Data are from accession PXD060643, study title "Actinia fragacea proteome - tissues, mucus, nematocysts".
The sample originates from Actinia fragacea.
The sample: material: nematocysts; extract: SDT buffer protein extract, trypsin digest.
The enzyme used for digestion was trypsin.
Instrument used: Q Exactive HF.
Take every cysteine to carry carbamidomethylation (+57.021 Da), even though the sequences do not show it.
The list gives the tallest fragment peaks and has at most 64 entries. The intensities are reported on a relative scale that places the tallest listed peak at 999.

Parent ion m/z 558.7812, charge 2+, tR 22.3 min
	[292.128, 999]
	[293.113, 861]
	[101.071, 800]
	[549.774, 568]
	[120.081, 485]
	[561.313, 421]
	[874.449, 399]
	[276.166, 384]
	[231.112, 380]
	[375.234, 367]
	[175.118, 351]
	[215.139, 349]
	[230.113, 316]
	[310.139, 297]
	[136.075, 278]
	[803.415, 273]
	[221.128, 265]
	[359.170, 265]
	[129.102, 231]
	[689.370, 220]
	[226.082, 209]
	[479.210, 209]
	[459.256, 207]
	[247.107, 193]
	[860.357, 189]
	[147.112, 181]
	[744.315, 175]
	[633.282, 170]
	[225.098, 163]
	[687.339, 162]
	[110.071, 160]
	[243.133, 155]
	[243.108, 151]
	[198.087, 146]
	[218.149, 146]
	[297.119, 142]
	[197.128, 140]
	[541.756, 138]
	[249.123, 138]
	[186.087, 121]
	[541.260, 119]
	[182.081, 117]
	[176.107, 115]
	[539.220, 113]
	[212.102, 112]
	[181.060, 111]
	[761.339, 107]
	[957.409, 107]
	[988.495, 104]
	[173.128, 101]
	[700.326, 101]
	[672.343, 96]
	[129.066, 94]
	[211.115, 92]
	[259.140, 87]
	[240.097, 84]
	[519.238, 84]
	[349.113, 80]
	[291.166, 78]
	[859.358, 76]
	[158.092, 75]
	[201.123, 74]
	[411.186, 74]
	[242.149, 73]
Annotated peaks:
* 175.12 = y1
* 276.17 = y2
* 375.23 = y3
* 561.31 = y4
* 689.37 = y5
* 803.42 = y6
* 874.45 = y7
* 988.50 = y8
* 243.11 = b2
* 158.09 = y1-NH3
* 259.14 = y2-NH3
* 672.34 = y5-NH3
* 225.10 = b2-H2O
* 226.08 = b2-NH3
* 297.12 = b3-NH3
* 539.22 = b5-NH3
* 101.07 = a1
* 549.77 = parent-H2O++
Match: QNANQWVTR
Match confidence: very high, 99%
Chemical formula: C47H73N17O15
Calculated mass: 1115.5472 Da
Bond coverage: 8 of 8
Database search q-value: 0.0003
Source protein: Uncharacterized protein LOC116297801 (LOC116297801, A0A6P8I9V9)
Neutral mass: 1115.548 Da
Order not shown by the fragments: none